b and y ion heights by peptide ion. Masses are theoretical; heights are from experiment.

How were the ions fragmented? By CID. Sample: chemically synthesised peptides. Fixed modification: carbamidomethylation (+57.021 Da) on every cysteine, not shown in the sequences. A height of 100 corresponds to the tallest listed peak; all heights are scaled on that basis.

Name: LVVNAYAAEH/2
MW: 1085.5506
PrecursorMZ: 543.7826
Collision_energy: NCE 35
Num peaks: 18
213.160 26 b2
285.119 4 y2
312.228 9 b3
356.156 9 y3
426.271 4 b4
427.194 18 y4
437.706 31 y8^2+
487.241 3 y9^2+
497.308 17 b5
590.257 67 y5
660.372 6 b6
661.294 19 y6
731.409 5 b7
775.337 44 y7
802.446 1 b8
874.405 100 y8
931.488 1 b9
973.474 2 y9

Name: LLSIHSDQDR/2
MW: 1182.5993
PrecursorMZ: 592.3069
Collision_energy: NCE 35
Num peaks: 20
175.119 3 y1
227.175 9 b2
290.146 2 y2
314.207 12 b3
379.165 41 y6^2+
418.204 23 y3
427.292 6 b4
435.707 14 y7^2+
479.223 100 y8^2+
533.231 11 y4
535.765 34 y9^2+
564.350 21 b5
620.263 65 y5
651.382 5 b6
757.322 97 y6
766.409 16 b7
870.406 13 y7
894.468 2 b8
957.438 38 y8
1009.495 12 b9

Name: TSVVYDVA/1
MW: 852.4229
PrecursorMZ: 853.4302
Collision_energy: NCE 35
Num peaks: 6
387.224 6 b4
467.214 8 y4
550.287 17 b5
566.282 7 y5
665.314 34 b6
764.383 100 b7

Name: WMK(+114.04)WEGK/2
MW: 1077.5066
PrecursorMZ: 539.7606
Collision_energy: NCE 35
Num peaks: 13
204.134 25 y2
318.127 13 b2
333.177 9 y3
381.201 3 y5^2+
446.721 5 y6^2+
466.708 1 b6^2+
519.256 44 y4
560.265 21 b3
746.344 7 b4
761.394 100 y5
875.387 26 b5
892.435 16 y6
932.408 8 b6

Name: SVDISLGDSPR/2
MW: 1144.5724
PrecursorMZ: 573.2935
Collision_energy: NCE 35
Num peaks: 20
175.119 2 y1
187.108 10 b2
272.172 20 y2
302.135 31 b3
359.204 37 y3
415.219 30 b4
474.231 20 y4
480.243 13 y9^2+
502.251 25 b5
529.777 2 y10^2+
531.252 99 y5
615.335 29 b6
644.336 38 y6
672.356 7 b7
731.368 100 y7
787.383 21 b8
844.452 17 y8
874.415 16 b9
959.479 61 y9
971.468 1 b10

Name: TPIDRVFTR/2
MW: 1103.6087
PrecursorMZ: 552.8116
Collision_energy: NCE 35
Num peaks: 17
175.119 9 y1
199.108 1 b2
276.167 3 y2
312.192 2 b3
339.706 100 y5^2+
397.219 3 y6^2+
415.232 1 b7^2+
423.235 7 y3
427.219 13 b4
453.761 4 y7^2+
502.288 12 y8^2+
522.303 62 y4
583.320 3 b5
678.405 15 y5
682.388 2 b6
829.457 5 b7
930.504 9 b8

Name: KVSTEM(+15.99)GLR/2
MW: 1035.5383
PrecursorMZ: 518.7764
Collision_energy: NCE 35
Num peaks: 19
175.119 6 y1
228.171 7 b2
288.203 2 y2
315.203 1 b3
345.224 4 y3
346.668 1 b6^2+
375.179 1 b7^2+
405.195 4 y7^2+
416.250 2 b4
431.721 2 b8^2+
454.729 5 y8^2+
492.260 14 y4
545.293 5 b5
621.302 6 y5
692.328 1 b6
722.350 10 y6
809.382 100 y7
862.434 6 b8
908.451 49 y8

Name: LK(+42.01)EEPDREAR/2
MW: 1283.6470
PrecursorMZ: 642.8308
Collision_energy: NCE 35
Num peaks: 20
246.156 56 y2
284.197 26 b2
323.667 1 y5^2+
372.193 26 y6^2+
375.199 19 y3
413.239 16 b3
436.715 24 y7^2+
501.236 7 y8^2+
520.256 2 b8^2+
531.300 57 y4
542.282 22 b4
555.775 1 b9^2+
586.289 11 y9^2+
743.379 15 y6
754.362 14 b6
872.422 3 y7
910.463 7 b7
1001.465 2 y8
1039.505 100 b8
1110.543 22 b9

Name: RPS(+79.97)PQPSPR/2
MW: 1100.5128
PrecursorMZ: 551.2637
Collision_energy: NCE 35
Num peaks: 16
175.119 2 y1
254.161 100 b2
272.172 6 y2
323.639 45 b5^2+
372.165 1 b6^2+
421.160 3 b3
456.257 44 y4
464.208 6 b8^2+
473.213 62 y8^2+
518.212 17 b4
584.315 5 y5
646.271 19 b5
681.368 83 y6
830.356 6 b7
848.366 59 y7
927.408 1 b8

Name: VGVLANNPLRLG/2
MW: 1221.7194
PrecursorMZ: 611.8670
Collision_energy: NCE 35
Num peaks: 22
189.123 3 y2
256.166 8 b3
345.224 19 y3
369.250 5 b4
427.746 3 y8^2+
440.287 12 b5
458.309 3 y4
484.288 7 y9^2+
517.809 100 b10^2+
533.822 8 y10^2+
554.330 8 b6
555.361 59 y5
562.333 3 y11^2+
574.351 29 b11^2+
668.373 8 b7
669.404 25 y6
765.425 2 b8
783.447 42 y7
854.484 37 y8
878.509 12 b9
967.568 15 y9
1034.611 15 b10

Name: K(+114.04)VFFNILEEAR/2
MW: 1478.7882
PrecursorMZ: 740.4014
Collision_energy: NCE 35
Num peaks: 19
246.156 6 y2
342.214 19 b2
375.199 9 y3
489.282 22 b3
504.241 14 y4
617.325 22 y5
617.827 6 b9^2+
636.350 10 b4
730.409 9 y6
750.393 4 b5
844.452 19 y7
863.477 13 b6
976.561 10 b7
991.521 41 y8
1105.604 5 b8
1138.589 100 y9
1234.647 8 b9
1237.658 4 y10
1305.684 3 b10

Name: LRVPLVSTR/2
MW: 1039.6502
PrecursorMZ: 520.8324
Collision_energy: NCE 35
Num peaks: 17
175.119 11 y1
270.192 28 b2
276.167 5 y2
336.706 6 y6^2+
363.199 8 y3
369.261 9 b3
386.240 2 y7^2+
462.267 10 y4
464.290 8 y8^2+
466.314 2 b4
575.351 9 y5
579.398 13 b5
672.404 100 y6
678.466 36 b6
765.498 11 b7
771.472 68 y7
866.546 12 b8

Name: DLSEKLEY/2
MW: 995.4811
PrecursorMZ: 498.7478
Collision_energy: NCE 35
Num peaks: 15
182.081 45 y1
229.118 30 b2
311.124 8 y2
316.150 6 b3
384.692 6 y6^2+
408.211 8 b7^2+
424.208 5 y3
441.234 2 y7^2+
445.193 4 b4
552.303 8 y4
573.288 3 b5
681.345 10 y5
686.372 10 b6
768.377 100 y6
815.415 72 b7

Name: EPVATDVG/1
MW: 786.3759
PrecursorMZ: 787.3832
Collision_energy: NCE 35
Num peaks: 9
326.171 2 b3
391.182 2 y4
397.208 4 b4
462.219 37 y5
498.256 7 b5
561.288 2 y6
613.283 17 b6
658.341 2 y7
712.351 100 b7